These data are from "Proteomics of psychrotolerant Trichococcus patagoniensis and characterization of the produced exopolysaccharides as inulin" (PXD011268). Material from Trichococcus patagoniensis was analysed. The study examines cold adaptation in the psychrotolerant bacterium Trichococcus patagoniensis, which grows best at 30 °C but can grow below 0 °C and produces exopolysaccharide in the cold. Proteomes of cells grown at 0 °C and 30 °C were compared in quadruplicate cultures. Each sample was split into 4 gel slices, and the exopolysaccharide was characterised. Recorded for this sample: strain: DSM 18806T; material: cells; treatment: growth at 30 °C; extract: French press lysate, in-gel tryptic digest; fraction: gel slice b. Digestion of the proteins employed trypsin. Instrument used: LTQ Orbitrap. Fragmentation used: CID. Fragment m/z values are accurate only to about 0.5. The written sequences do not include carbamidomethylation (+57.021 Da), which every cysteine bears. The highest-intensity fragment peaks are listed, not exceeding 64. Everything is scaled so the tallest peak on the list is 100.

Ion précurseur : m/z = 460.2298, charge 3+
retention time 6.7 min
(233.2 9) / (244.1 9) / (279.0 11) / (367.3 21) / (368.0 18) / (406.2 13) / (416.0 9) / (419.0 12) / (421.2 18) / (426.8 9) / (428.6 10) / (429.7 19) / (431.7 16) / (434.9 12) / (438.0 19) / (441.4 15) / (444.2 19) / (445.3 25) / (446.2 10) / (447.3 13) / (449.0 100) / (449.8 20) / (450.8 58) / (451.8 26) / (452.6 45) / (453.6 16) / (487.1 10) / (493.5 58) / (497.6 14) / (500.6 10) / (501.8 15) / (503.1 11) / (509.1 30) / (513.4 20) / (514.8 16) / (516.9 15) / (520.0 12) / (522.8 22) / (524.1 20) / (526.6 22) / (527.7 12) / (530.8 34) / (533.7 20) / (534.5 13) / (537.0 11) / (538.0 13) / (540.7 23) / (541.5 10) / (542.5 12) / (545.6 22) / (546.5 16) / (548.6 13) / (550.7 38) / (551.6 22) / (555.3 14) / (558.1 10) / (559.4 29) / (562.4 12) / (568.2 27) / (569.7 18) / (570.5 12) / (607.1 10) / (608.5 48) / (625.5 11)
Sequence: YDDKRGGGSAGAPK (very likely)
Molecular formula: C57H91N19O21 | Calculated mass: 1377.6637 Da | Precursor mass error: +2.8 ppm | Explained intensity: 13% | Bond coverage: 4 of 13 | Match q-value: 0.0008 | Protein: DEAD-box ATP-dependent RNA helicase CshA (cshA, A0A2T5IF61) | Precursor neutral mass: 1377.668 Da
Peak annotations:
y2	244.1
b2	279.0
y11²⁺	493.5
y12²⁺	550.7
y13²⁺	608.5